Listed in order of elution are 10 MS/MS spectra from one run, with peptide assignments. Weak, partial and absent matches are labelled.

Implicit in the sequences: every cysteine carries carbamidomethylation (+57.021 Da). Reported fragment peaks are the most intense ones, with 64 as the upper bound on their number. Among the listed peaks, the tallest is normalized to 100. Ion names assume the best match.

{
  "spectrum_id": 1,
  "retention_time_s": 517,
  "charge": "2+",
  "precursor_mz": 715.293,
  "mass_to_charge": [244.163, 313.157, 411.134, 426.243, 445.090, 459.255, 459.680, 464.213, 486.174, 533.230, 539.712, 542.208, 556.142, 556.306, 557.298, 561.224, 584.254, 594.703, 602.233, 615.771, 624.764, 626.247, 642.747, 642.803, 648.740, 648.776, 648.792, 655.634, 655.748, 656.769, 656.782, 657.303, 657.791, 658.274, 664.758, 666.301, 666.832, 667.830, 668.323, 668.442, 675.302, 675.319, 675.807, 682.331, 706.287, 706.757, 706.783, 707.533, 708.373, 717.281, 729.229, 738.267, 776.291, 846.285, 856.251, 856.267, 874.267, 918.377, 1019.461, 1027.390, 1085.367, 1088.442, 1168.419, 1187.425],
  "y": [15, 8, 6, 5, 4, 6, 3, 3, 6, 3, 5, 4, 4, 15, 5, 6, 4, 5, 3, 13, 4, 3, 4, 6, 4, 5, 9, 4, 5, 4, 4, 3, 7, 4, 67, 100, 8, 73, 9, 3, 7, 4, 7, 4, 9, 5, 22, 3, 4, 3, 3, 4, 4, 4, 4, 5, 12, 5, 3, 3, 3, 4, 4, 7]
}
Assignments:
m/z 244.163: y2
m/z 313.157: b3-H3PO4
m/z 411.134: b3
m/z 459.255: y4
m/z 486.174: b8(2+)
m/z 556.306: y5
m/z 666.301: precursor-H3PO4(2+)
m/z 668.323: y6-NH3
m/z 706.287: precursor-H2O(2+)
m/z 706.783: precursor-NH3(2+)
m/z 776.291: b7-H3PO4
m/z 856.267: b7-H2O
m/z 874.267: b7
m/z 1019.461: y9
m/z 1085.367: b9
m/z 1088.442: b10-H3PO4
m/z 1168.419: b10-H2O
Putative peptide: RS[+79.9663]SCSSEPNTPK
Confidence: 0.45
Not ruled out: RSS[+79.9663]CSSEPNTPK, 0.30; RSSCS[+79.9663]SEPNTPK, 0.10
Same sequence; the site is what is uncertain.
Organism: Homo sapiens

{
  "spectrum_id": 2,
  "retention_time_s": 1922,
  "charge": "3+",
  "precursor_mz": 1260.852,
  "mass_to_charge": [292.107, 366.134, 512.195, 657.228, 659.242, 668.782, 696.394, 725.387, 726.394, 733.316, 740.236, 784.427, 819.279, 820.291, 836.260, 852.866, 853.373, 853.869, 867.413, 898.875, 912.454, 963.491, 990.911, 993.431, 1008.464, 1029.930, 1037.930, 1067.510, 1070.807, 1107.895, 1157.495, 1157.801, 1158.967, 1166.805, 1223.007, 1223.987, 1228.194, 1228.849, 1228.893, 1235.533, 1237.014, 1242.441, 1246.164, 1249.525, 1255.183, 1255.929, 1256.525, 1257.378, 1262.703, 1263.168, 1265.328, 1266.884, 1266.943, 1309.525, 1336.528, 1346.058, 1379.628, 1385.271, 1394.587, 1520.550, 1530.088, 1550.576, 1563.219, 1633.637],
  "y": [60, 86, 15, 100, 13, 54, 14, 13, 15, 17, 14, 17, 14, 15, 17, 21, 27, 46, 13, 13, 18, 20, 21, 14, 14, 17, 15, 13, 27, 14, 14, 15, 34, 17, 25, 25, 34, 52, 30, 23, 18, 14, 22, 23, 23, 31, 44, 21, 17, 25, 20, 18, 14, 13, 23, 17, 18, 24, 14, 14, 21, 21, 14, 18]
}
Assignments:
m/z 668.782: y12(2+)
m/z 696.394: b6
m/z 725.387: y7
m/z 733.316: y13(2+)
m/z 912.454: b8
m/z 993.431: y9
m/z 1223.007: b21(2+)
m/z 1228.194: precursor-H3PO4(3+)
m/z 1255.183: precursor-NH3(3+)
m/z 1394.587: b24(2+)
Putative peptide: IKEEPVSEEGEEDEEQEAEEEPMDTS[+79.9663]PSGLHSK
Confidence: 0.45
Not ruled out: IKEEPVSEEGEEDEEQEAEEEPMDT[+79.9663]SPSGLHSK, 0.05; IKEEPVSEEGEEDEEQEAEEEPMDTSPSGLHS[+79.9663]K, 0.05
Same sequence; the site is what is uncertain.

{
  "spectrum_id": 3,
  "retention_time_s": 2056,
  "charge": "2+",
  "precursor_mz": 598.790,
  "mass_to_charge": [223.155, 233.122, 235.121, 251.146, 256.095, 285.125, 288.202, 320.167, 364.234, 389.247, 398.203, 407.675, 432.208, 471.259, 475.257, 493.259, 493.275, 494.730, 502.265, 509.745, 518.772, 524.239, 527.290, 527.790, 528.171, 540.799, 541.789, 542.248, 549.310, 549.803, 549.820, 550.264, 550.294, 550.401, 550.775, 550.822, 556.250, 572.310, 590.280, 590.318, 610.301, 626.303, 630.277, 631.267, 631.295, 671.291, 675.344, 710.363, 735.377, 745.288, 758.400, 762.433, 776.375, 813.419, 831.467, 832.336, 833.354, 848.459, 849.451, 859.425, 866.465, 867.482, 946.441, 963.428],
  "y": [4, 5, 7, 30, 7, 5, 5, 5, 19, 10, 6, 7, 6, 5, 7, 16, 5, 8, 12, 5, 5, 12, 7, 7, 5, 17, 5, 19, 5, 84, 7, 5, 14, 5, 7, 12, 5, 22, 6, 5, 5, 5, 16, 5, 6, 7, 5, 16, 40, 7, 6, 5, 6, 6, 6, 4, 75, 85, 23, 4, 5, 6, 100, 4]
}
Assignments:
m/z 223.155: a2
m/z 251.146: b2
m/z 364.234: b3
m/z 389.247: y3
m/z 493.259: y8-H3PO4(2+)
m/z 527.290: b4
m/z 542.248: y8(2+)
m/z 549.803: precursor-H3PO4(2+)
m/z 556.250: y4
m/z 572.310: y5-H3PO4
m/z 590.280: precursor-NH3(2+)
m/z 710.363: b6-H3PO4
m/z 735.377: y6-H3PO4
m/z 833.354: y6
m/z 848.459: y7-H3PO4
m/z 946.441: y7
Putative peptide: LHLYNS[+79.9663]LTR
Confidence: 0.95
Calculated monoisotopic mass: 1195.5751 Da
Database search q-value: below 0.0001
Organism: Homo sapiens
Residues whose order the peaks leave open: L7-R9

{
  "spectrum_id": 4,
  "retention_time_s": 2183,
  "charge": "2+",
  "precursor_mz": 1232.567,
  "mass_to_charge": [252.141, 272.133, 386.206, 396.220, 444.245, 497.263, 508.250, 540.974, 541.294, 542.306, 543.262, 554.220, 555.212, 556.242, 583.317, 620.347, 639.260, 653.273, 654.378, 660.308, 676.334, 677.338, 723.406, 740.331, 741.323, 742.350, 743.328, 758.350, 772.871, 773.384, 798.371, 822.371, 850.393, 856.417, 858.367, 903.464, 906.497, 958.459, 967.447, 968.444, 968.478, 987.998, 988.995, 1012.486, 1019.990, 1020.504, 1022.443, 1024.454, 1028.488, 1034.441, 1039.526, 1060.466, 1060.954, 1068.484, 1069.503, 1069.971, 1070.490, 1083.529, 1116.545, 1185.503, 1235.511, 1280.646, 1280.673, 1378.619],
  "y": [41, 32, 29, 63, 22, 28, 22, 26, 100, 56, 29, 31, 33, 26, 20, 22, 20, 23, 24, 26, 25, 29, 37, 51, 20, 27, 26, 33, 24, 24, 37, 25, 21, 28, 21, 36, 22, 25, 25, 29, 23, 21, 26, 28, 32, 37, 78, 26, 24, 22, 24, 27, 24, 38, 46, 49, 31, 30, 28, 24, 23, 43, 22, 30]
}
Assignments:
m/z 396.220: int(PGQL)
m/z 444.245: y4
m/z 541.294: y5
m/z 654.378: y6
m/z 723.406: y7-H3PO4
m/z 958.459: b9
m/z 1022.443: y9
m/z 1068.484: y20(2+)
m/z 1069.503: b10-NH3
m/z 1083.529: y21-H3PO4(2+)
m/z 1280.646: y13-H3PO4
m/z 1378.619: y13
Putative peptide: LSQPGQLM[+15.9949]SQPSTASNS[+79.9663]LPEPAK
Confidence: 0.80
Not ruled out: LSQPGQLM[+15.9949]SQPSTAS[+79.9663]NSLPEPAK, 0.10
Same sequence; the site is what is uncertain.
Organism: Homo sapiens

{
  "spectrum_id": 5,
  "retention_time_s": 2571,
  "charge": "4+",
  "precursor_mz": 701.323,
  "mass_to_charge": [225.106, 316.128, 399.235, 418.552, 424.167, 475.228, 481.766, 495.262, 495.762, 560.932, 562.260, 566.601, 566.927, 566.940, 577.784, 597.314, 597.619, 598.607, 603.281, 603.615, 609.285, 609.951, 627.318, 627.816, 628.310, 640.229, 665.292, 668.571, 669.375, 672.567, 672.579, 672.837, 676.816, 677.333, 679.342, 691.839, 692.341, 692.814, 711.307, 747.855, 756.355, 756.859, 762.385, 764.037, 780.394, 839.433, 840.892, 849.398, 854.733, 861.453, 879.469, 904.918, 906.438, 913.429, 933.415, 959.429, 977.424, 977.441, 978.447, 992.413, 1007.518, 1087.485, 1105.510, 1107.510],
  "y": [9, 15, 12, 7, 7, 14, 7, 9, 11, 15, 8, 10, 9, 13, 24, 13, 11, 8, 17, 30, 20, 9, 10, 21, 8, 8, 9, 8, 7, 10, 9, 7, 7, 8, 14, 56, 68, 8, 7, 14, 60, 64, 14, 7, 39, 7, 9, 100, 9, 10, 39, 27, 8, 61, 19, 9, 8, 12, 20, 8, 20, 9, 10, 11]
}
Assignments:
m/z 316.128: int(WE)
m/z 399.235: b3
m/z 418.552: y10(3+)
m/z 566.601: y13(3+)
m/z 566.940: y13(3+) 13C
m/z 577.784: y9(2+)
m/z 609.285: y14(3+)
m/z 627.318: y10(2+)
m/z 679.342: b6-H3PO4
m/z 691.839: y11(2+)
m/z 692.341: y11(2+) 13C
m/z 756.355: y12(2+)
m/z 756.859: y12(2+) 13C
m/z 780.394: b7-H3PO4
m/z 840.892: y13-NH3(2+)
m/z 849.398: y13(2+)
m/z 879.469: b8-H3PO4
m/z 904.918: y14-NH3(2+)
m/z 913.429: y14(2+)
m/z 959.429: b8-H2O
m/z 977.441: b8
m/z 1007.518: b9-H3PO4
m/z 1087.485: b9-H2O
m/z 1105.510: b9
Putative peptide: EIRPNS[+79.9663]TVQWEEVCRPWVSGHR
Confidence: 0.80
Not ruled out: EIRPNST[+79.9663]VQWEEVCRPWVSGHR, 0.10
Same sequence; the site is what is uncertain.
Organism: Homo sapiens

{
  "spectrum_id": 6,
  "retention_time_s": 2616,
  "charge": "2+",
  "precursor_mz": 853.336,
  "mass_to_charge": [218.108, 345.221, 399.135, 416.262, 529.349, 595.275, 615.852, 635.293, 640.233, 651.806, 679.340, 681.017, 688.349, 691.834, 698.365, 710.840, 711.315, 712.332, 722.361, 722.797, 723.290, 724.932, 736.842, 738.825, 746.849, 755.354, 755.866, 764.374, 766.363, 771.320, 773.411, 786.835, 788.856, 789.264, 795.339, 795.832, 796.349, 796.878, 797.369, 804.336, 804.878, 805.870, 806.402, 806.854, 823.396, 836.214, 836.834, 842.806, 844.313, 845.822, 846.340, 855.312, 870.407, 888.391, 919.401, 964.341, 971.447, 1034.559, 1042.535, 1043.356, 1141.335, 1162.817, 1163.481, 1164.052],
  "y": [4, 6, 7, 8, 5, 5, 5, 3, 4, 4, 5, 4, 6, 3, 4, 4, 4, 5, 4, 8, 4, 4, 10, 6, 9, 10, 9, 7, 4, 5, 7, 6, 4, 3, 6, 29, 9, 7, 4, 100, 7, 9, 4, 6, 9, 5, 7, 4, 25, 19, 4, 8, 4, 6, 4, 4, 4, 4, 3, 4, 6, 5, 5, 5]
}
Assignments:
m/z 345.221: y3
m/z 416.262: y4
m/z 529.349: y5
m/z 722.797: y12(2+)
m/z 773.411: y7
m/z 804.336: precursor-H3PO4(2+)
m/z 964.341: b8-H3PO4
m/z 1042.535: y10-H3PO4
Putative peptide: CTHS[+79.9663]S[+79.9663]SIEDLALGR
Confidence: 0.50
Not ruled out: CTHS[+79.9663]SS[+79.9663]IEDLALGR, 0.30; CTHSS[+79.9663]S[+79.9663]IEDLALGR, 0.10
Same sequence; the site is what is uncertain.
Organism: Homo sapiens

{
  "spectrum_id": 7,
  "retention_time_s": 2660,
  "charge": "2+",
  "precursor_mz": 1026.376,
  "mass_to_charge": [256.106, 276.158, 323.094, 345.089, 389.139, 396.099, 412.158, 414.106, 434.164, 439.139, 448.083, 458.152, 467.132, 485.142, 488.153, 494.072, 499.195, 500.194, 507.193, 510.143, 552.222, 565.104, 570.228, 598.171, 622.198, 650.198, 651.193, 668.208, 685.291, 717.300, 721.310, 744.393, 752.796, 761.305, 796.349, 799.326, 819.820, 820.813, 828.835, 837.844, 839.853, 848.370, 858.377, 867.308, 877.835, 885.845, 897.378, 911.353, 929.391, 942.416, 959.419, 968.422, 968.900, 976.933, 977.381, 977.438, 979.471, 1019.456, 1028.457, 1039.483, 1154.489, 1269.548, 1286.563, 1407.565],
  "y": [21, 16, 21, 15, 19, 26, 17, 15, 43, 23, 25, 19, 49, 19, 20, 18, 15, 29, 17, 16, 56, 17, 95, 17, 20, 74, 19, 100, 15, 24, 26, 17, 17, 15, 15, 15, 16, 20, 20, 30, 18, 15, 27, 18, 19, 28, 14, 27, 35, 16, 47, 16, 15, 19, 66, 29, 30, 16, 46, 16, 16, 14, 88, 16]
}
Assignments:
m/z 434.164: y3
m/z 510.143: b4-H2O
m/z 668.208: b6-H3PO4
m/z 717.300: b13-H3PO4(2+)
m/z 721.310: y6
m/z 858.377: y7
m/z 877.835: y15-NH3(2+)
m/z 911.353: b16-H3PO4(2+)
m/z 959.419: y8
m/z 977.381: precursor-H3PO4(2+)
m/z 1269.548: y11-NH3
m/z 1286.563: y11
Putative peptide: LS[+79.9663]SCS[+79.9663]APTETHSLSWDN
Confidence: 0.40
Not ruled out: LS[+79.9663]S[+79.9663]CSAPTETHSLSWDN, 0.30; LSS[+79.9663]CS[+79.9663]APTETHSLSWDN, 0.15
Same sequence; the site is what is uncertain.
Organism: Homo sapiens

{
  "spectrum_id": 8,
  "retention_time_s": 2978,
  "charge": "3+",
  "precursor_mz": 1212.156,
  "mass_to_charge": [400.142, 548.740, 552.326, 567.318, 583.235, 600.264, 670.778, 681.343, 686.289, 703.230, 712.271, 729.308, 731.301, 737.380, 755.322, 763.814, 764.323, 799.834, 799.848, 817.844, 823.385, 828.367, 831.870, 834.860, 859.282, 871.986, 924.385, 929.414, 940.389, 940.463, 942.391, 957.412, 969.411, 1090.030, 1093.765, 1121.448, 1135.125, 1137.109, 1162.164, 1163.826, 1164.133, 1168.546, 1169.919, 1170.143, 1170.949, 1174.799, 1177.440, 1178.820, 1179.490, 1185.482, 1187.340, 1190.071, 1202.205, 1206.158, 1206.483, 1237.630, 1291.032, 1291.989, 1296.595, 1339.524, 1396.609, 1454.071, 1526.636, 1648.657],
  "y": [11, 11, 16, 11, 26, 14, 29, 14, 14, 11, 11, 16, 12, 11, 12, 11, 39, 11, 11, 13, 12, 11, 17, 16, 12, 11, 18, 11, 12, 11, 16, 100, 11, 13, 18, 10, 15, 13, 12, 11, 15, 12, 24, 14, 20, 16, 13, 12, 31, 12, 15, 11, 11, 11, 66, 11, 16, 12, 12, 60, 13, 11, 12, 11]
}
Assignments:
m/z 548.740: y10(2+)
m/z 583.235: b6-NH3
m/z 600.264: b6
m/z 670.778: y12(2+)
m/z 712.271: b7-NH3
m/z 729.308: b7
m/z 737.380: y7
m/z 755.322: y13-NH3(2+)
m/z 763.814: y13(2+)
m/z 834.860: y15(2+)
m/z 929.414: a9
m/z 940.389: b9-NH3
m/z 957.412: b9
m/z 1169.919: y21(2+)
m/z 1179.490: precursor-H3PO4(3+)
m/z 1206.158: precursor-H2O(3+)
m/z 1206.483: precursor-NH3(3+)
m/z 1296.595: b12
m/z 1339.524: y24(2+)
m/z 1526.636: y13
m/z 1648.657: b15-NH3
Putative peptide: GAVENEEDLPELSDS[+79.9663]GDEAAWEDEDDADLPHGK
Confidence: 0.55
Not ruled out: GAVENEEDLPELS[+79.9663]DSGDEAAWEDEDDADLPHGK, 0.35
Same sequence; the site is what is uncertain.
Organism: Homo sapiens

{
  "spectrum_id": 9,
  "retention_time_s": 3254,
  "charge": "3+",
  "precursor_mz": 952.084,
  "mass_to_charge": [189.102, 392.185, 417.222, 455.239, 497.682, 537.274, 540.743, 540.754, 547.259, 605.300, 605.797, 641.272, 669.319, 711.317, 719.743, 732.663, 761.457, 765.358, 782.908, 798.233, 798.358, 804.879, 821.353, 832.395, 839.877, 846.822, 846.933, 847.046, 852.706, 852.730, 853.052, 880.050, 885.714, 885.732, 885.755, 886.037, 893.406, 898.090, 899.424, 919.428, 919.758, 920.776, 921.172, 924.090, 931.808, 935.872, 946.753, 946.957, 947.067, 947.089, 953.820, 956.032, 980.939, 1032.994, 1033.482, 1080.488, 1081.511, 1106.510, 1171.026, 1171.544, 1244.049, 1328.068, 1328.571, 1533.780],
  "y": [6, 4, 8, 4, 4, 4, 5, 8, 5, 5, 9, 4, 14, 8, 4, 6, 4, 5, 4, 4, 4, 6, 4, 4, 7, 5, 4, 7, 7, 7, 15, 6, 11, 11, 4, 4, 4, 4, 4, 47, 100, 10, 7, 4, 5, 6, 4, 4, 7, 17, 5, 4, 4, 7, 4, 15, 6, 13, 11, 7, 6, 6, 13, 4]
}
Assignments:
m/z 392.185: y3-NH3
m/z 537.274: y4
m/z 540.754: y9(2+)
m/z 669.319: y11(2+)
m/z 765.358: y6
m/z 821.353: b7-H3PO4
m/z 846.933: y14(2+)
m/z 919.428: precursor-H3PO4(3+)
m/z 919.758: precursor-H3PO4(3+) 13C
m/z 1080.488: y9
m/z 1244.049: y20(2+)
Putative peptide: S[+79.9663]LSFEM[+15.9949]QQDELIEKPMSPMQYAR
Confidence: 0.75
Not ruled out: SLS[+79.9663]FEM[+15.9949]QQDELIEKPMSPMQYAR, 0.15
Same sequence; the site is what is uncertain.
Organism: Homo sapiens

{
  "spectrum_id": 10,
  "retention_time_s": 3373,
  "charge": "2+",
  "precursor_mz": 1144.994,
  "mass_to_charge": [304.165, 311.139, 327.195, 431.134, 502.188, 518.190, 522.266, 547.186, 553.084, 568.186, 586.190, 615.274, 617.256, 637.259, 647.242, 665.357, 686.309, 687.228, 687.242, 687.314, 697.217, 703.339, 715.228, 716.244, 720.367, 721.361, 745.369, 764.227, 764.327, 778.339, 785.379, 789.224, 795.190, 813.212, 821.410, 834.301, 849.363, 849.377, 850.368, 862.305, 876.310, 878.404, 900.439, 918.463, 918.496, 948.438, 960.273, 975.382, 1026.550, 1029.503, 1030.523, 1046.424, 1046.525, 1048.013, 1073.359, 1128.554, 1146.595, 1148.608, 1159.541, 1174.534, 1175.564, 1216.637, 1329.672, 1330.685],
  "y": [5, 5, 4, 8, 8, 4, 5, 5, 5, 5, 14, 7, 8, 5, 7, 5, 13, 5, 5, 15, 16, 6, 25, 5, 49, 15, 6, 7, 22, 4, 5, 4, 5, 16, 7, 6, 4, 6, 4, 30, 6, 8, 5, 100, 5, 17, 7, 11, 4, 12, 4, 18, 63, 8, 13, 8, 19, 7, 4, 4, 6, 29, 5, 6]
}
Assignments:
m/z 304.165: y2
m/z 522.266: y4
m/z 586.190: b5-H3PO4
m/z 665.357: y12(2+)
m/z 703.339: y6-NH3
m/z 715.228: b6-H3PO4
m/z 720.367: y6
m/z 795.190: b6-H2O
m/z 813.212: b6
m/z 821.410: y7
m/z 862.305: b7-H3PO4
m/z 878.404: y15-NH3(2+)
m/z 918.463: y8
m/z 960.273: b7
m/z 975.382: b8-H3PO4
m/z 1029.503: y9-NH3
m/z 1046.424: b9-H3PO4
m/z 1046.525: y9
m/z 1073.359: b8
m/z 1128.554: y10-NH3
m/z 1216.637: y11
Putative peptide: VYSS[+79.9663]S[+79.9663]EFLAVQPTPTFAER
Confidence: 0.40
Not ruled out: VYS[+79.9663]SS[+79.9663]EFLAVQPTPTFAER, 0.25; VYS[+79.9663]S[+79.9663]SEFLAVQPTPTFAER, 0.20; VY[+79.9663]SSS[+79.9663]EFLAVQPTPTFAER, 0.05
Same sequence; the site is what is uncertain.
Organism: Homo sapiens

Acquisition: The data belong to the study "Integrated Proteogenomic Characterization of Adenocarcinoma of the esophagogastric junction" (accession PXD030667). The analysed material came from Homo sapiens. Digestion protease: trypsin. Instrument for these spectra: autoflex.